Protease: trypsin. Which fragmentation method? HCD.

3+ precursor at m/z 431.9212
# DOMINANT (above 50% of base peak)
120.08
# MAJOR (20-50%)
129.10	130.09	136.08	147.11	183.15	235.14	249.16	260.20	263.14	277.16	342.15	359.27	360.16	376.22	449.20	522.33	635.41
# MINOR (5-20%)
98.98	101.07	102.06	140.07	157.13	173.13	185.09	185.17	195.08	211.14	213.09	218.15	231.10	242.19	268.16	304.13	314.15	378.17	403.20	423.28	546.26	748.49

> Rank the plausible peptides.
ETFAPILYVLK
How sure: 0.99

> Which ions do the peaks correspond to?
  102.06 a(1)
  120.08 imm F
  129.10 y(1)-H2O
  130.09 y(1)-NH3
  136.08 imm Y
  147.11 y(1)
  183.15 internal PI-CO
  211.14 internal PI
  213.09 b(2)-H2O
  231.10 b(2)
  235.14 internal YV-CO
  242.19 y(2)-H2O
  249.16 internal LY-CO
  260.20 y(2)
  263.14 internal YV
  277.16 internal LY
  359.27 y(3)
  360.16 b(3)-H2O
  376.22 internal LYV
  378.17 b(3)
  423.28 y(7)++
  449.20 b(4)
  522.33 y(4)
  546.26 b(5)
  635.41 y(5)
  748.49 y(6)

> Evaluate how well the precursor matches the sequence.
The m/z should be 431.9200 in theory, so the error is +2.9 ppm.

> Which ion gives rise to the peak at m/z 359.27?
m/z 359.27 is y(3): the last 3 residues (VLK), charge 1+.